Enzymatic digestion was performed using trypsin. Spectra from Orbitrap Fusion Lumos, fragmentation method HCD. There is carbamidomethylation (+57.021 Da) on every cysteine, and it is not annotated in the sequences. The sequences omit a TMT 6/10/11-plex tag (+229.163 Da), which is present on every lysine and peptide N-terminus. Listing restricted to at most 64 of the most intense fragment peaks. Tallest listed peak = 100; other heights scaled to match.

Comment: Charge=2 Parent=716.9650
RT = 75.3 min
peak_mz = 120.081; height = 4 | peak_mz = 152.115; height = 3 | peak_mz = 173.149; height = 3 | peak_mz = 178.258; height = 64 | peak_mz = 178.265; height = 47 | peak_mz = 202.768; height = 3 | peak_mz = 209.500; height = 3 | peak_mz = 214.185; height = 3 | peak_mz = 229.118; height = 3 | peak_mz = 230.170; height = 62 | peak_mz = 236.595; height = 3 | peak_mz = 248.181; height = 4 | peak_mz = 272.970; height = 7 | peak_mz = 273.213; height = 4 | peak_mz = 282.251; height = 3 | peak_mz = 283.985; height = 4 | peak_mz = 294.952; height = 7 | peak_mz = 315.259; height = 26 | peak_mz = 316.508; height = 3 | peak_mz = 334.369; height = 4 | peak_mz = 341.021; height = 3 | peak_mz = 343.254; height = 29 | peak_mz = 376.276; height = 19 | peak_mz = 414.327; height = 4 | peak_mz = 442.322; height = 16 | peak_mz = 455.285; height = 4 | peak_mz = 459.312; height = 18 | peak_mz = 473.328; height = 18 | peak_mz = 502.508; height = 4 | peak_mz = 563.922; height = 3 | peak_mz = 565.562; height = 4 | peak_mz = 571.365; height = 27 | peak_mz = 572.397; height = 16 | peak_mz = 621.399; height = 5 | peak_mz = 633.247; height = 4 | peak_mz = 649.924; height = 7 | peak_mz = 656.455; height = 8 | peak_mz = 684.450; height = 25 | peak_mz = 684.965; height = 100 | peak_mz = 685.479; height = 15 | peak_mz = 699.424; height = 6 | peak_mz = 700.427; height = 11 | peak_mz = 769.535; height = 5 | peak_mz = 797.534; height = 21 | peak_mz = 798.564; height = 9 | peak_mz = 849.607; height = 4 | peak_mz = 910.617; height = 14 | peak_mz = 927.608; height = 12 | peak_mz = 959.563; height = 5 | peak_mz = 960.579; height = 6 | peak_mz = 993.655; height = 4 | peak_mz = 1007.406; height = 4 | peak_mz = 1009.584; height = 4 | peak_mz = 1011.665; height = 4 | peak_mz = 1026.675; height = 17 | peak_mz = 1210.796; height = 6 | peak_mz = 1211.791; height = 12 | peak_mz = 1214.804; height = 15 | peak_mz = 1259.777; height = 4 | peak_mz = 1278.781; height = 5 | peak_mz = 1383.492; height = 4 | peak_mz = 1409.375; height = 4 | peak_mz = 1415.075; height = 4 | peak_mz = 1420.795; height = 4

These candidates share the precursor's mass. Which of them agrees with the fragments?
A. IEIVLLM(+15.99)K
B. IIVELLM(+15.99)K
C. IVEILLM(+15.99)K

Option C.

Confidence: 0.99
Identified fragments:
376.276: y1+
343.254: b1+
442.322: b2+
571.365: b3+
684.450: b4+
797.534: b5+
910.617: b6+
459.312: y2-CH4SO+
572.397: y3-CH4SO+
685.479: y4-CH4SO+
798.564: y5-CH4SO+
927.608: y6-CH4SO+
1026.675: y7-CH4SO+
993.655: b7-CH4SO+
315.259: a1+
414.327: a2+
656.455: a4+
769.535: a5+
684.965: precursor-CH4SO++
455.285: VEIL internal
230.170: cleaved tag